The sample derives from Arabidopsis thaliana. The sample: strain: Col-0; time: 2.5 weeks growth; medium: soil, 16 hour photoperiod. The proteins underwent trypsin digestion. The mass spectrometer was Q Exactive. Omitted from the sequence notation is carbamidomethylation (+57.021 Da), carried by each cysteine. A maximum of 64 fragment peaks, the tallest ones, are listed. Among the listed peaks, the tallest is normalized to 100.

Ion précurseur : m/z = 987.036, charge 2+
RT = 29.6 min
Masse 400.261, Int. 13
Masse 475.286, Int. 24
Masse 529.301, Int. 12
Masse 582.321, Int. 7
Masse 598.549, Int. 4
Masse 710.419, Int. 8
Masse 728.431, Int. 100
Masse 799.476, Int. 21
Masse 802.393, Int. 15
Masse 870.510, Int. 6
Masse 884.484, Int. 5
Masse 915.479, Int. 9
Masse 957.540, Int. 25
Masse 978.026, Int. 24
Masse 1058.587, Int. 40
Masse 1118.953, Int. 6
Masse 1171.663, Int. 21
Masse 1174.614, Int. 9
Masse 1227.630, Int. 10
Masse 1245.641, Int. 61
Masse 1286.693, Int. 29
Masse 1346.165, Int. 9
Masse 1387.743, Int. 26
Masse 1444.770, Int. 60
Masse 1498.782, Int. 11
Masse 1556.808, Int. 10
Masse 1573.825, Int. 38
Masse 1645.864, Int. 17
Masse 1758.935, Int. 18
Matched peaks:
- y4, 475.286
- y7, 728.431
- y8, 799.476
- y9, 870.510
- y10, 957.540
- y11, 1058.587
- y12, 1171.663
- y13, 1286.693
- y14, 1387.743
- y15, 1444.770
- y16, 1573.825
- b4, 400.261
- b5, 529.301
- b8, 802.393
- b9, 915.479
- b12, 1174.614
- b13, 1245.641
- b16, 1498.782
- y7-H2O, 710.419
- y16-NH3, 1556.808
- b13-H2O, 1227.630
- precursor-H2O 2+, 978.026
Peptide: SKLAEGTDITSAAPGVSLQK (0.99)
Elemental formula: C84H145N23O31 | Calculated mass: 1972.0477 Da | Share of listed intensity explained: 90% | Backbone bonds with an ion: 11 of 19 | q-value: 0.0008 | Neutral mass: 1972.057 Da | Peptide ends: one end was not made by the enzyme